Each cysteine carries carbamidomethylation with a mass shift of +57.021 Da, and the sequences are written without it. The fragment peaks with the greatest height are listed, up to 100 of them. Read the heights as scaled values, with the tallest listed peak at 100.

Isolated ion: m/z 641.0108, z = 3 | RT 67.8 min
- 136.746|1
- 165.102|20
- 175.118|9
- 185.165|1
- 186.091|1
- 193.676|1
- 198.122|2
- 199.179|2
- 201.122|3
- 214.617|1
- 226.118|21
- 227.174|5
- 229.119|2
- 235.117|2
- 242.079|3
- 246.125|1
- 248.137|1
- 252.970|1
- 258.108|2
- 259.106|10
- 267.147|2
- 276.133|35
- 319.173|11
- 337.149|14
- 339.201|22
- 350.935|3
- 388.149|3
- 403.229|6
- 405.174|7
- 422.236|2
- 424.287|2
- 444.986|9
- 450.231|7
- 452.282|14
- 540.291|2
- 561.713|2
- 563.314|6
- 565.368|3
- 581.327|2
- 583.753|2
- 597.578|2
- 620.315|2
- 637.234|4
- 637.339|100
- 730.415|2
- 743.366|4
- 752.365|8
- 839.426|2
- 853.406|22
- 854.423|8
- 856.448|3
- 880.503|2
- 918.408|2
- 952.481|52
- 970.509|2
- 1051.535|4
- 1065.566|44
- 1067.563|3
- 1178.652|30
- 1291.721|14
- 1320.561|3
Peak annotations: {"y5": 637.339, "y8": 952.481, "y9": 1065.566, "b2": 276.133, "y10": 1178.652, "y7": 853.406, "internal-PQL": 339.201, "internal-PQ": 226.118, "y11": 1291.721, "internal-PQLL": 452.282, "y5²⁺": 319.173, "b2-NH3": 259.106, "y1": 175.118, "y6": 752.365, "b3": 405.174, "y3": 403.229, "internal-LL": 227.174, "b6": 743.366, "b7": 856.448, "internal-VT": 201.122, "internal-PQLLI": 565.368, "b3-NH3": 388.149, "y5-NH3": 620.315, "b7-NH3": 839.426, "y4": 540.291, "internal-PQ-CO": 198.122, "internal-LD": 229.119, "internal-QE": 258.108, "internal-LL-CO": 199.179, "internal-PH": 235.117, "a2": 248.137}
Sequences that fit:
1) FQEPQLLIVTDPHLDR [0.99]
Mods: none
Matched intensity: 79%
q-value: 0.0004
Protein's organism: Paramecium tetraurelia

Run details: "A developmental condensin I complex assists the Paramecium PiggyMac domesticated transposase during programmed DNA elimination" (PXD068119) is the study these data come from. The origin of the sample is Paramecium tetraurelia. Proximity-labelled proteins separated in gel; plugs destained, reduced (DTT), alkylated (IAA), trypsin digested, ZipTip desalted; nano-LC C18 98-min gradient on Q Exactive Plus, positive mode, Top20 HCD DDA. The protein sample was treated with trypsin for digestion.